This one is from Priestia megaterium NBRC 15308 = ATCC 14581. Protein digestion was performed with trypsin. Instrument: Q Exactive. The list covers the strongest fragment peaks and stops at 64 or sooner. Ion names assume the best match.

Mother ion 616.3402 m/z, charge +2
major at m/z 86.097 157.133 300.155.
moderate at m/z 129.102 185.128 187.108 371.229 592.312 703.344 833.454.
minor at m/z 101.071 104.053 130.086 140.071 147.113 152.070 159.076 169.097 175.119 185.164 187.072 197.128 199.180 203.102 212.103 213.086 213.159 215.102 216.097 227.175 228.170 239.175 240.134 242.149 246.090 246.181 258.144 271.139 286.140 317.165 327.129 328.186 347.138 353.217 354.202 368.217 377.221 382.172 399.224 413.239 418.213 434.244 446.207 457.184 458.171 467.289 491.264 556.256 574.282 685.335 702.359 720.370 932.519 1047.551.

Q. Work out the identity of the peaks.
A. 147.11 y1 | 246.18 y2 | 377.22 y3 | 434.24 y4 | 491.26 y5 | 592.31 y6 | 720.37 y7 | 833.45 y8 | 932.52 y9 | 1047.55 y10 | 185.13 b2 | 300.16 b3 | 399.22 b4 | 129.10 y1-18 | 130.09 y1-17 | 228.17 y2-18 | 702.36 y7-18 | 703.34 y7-17 | 157.13 a2 | 371.23 a4 | 159.08 internal-TG | 185.16 internal-VI-28 | 187.07 internal-AD | 187.11 internal-DV-28 | 213.16 internal-VI | 215.10 internal-DV | 216.10 internal-TGG | 242.15 internal-IQ | 246.09 internal-GGM | 286.14 internal-ADV | 328.19 internal-DVI | 347.14 internal-TGGM | 86.10 L/I immonium | 101.07 Q immonium | 104.05 M immonium

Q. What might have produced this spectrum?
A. LADVIQTGGMVK
Match confidence: firm
Alternatives: none

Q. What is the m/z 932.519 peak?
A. Peak m/z 932.519 -> y9: the last 9 residues (VIQTGGMVK), charge 1+.

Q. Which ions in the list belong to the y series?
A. y1, y2, y3, y4, y5, y6, y7, y8, y9 and y10.

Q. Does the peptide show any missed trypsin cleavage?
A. It has none.